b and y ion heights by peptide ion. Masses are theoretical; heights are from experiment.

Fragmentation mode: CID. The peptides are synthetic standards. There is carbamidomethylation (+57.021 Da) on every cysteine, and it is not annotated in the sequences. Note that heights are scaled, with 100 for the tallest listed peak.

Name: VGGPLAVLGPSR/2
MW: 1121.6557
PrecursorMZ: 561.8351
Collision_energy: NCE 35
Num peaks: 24
175.119 1 y1
214.119 1 b3
262.151 1 y2
311.171 2 b4
314.692 1 y6++
350.211 1 y7++
359.204 23 y3
416.225 100 y4
424.255 7 b5
483.790 16 y10++
495.293 42 b6
512.301 3 y11++
529.309 58 y5
594.361 28 b7
628.378 65 y6
699.415 24 y7
707.445 54 b8
764.466 14 b9
812.499 3 y8
861.519 1 b10
909.552 2 y9
948.551 1 b11
966.573 2 y10
1023.595 2 y11

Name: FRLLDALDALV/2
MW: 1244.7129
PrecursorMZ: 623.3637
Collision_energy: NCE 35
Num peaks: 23
231.170 4 y2
302.207 1 y3
304.177 2 b2
358.708 1 b6++
415.250 2 b7++
417.234 1 y4
417.261 1 b3
472.764 6 b8++
508.282 53 b9++
530.318 13 y5
530.345 13 b4
549.830 5 y10++
564.824 100 b10++
601.356 24 y6
645.372 3 b5
716.383 13 y7
716.409 13 b6
829.467 8 y8
829.493 8 b7
942.551 2 y9
944.520 6 b8
1015.557 34 b9
1128.641 5 b10

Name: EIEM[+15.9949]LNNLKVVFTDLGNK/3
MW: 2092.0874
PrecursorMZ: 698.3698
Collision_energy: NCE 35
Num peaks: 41
216.134 1 y4++
243.134 2 b2
261.156 2 y2
318.177 3 y3
324.172 1 y6++
372.177 1 b3
397.706 7 y7++
431.261 8 y4
447.240 5 y8++
496.774 3 y9++
519.212 1 b4
546.288 15 y5
551.284 4 b9++
560.822 10 y10++
600.818 18 b10++
617.364 1 y11++
632.296 5 b5
647.336 29 y6
650.352 15 b11++
674.385 12 y12++
723.887 4 b12++
731.407 16 y13++
746.339 3 b6
774.411 2 b13++
787.949 19 y14++
794.404 100 y7
831.924 2 b14++
861.466 15 y15++
888.466 3 b15++
893.473 25 y8
916.977 6 b16++
925.988 33 y16++
973.466 6 b8
982.530 1 y17++
992.541 11 y9
1101.561 1 b9
1120.636 1 y10
1200.629 2 b10
1233.720 1 y11
1299.698 1 b11
1446.766 1 b12